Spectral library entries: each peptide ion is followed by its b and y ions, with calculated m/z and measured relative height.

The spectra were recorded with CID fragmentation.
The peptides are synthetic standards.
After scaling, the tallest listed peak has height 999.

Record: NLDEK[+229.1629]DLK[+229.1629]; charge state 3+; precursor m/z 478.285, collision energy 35
604.387 300 [y3]
603.361 999 [y6(2+)]
545.847 130 [y5(2+)]
529.290 330 [b7(2+)]
489.360 130 [y2]
472.204 120 [b4]
415.234 170 [b5(2+)]
376.276 490 [y1]
343.161 30 [b3]
245.184 10 [y2(2+)]
228.134 140 [b2]

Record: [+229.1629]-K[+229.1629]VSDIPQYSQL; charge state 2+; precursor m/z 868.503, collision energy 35
1476.846 50 [b9]
1389.814 70 [b8]
1226.751 110 [b7]
1098.692 10 [b6]
1001.640 999 [b5]
888.555 729 [b4]
848.451 240 [y7]
802.956 689 [b10(2+)]
773.529 30 [b3]
738.927 260 [b9(2+)]
735.367 599 [y6]
695.411 480 [b8(2+)]
686.497 80 [b2]
638.314 10 [y5]
613.879 470 [b7(2+)]
587.428 100 [b1]
549.850 50 [b6(2+)]
510.256 40 [y4]
501.323 70 [b5(2+)]
347.193 10 [y3]

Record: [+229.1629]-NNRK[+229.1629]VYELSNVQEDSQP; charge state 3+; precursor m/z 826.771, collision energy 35
1182.121 999 [b16(2+)]
1118.092 416 [b15(2+)]
1074.576 541 [b14(2+)]
1017.063 291 [b13(2+)]
952.541 375 [b12(2+)]
888.512 291 [b11(2+)]
838.978 208 [b10(2+)]
738.440 83 [b8(2+)]
681.898 83 [b7(2+)]

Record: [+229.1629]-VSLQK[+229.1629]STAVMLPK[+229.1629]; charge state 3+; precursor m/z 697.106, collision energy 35
1616.981 30 [b11]
1503.897 10 [b10]
1372.856 20 [b9]
1075.638 30 [y8]
988.606 50 [y7]
887.559 130 [y6]
881.039 410 [y12(2+)]
857.521 170 [b12(2+)]
837.523 50 [y11(2+)]
816.521 150 [y5]
808.994 869 [b11(2+)]
780.981 90 [y10(2+)]
752.452 999 [b10(2+)]
717.453 290 [y4]
686.932 569 [b9(2+)]
657.413 90 [b4]
637.398 659 [b8(2+)]
601.879 380 [b7(2+)]
586.413 190 [y3]
551.355 140 [b6(2+)]
538.323 10 [y8(2+)]
529.355 50 [b3]
507.839 120 [b5(2+)]
473.328 979 [y2]
416.271 40 [b2]
376.276 240 [y1]
359.230 10 [y4(2+)]
329.239 80 [b1]

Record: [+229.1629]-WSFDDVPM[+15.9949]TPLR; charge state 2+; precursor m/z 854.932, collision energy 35
1534.745 20 [b11]
1324.608 20 [b9]
1293.614 50 [y11]
1206.582 40 [y10]
1076.525 10 [b7]
1059.514 30 [y9]
979.472 200 [b6]
944.487 140 [y8]
880.404 999 [b5]
829.460 519 [y7]
765.377 739 [b4]
730.392 110 [y6]
650.350 30 [b3]
503.282 60 [b2]
486.303 20 [y4]
416.250 70 [b1]
385.256 40 [y3]